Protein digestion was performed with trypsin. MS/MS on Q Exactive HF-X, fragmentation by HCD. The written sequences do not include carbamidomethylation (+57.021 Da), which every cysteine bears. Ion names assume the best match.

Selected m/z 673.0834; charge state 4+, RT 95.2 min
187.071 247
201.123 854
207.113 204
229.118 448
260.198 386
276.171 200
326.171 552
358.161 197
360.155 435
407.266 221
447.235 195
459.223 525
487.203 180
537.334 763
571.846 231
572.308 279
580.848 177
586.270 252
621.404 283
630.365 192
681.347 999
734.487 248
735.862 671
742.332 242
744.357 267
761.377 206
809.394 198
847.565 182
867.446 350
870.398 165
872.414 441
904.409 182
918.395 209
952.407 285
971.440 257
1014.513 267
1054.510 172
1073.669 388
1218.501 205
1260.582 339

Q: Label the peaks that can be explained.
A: 447.24 = y(3), 681.35 = y(5), 867.45 = y(7), 1014.51 = y(8), 1260.58 = y(10), 735.86 = y(12) 2+, 809.39 = y(13) 2+, 360.16 = b(3), 459.22 = b(4), 572.31 = b(5), 744.36 = b(7), 872.41 = b(8), 1054.51 = b(10)-H2O, 326.17 = int. PLD

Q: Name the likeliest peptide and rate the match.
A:
#1 DPFVIGDQLSFPLDMFSVPHHYK: 99%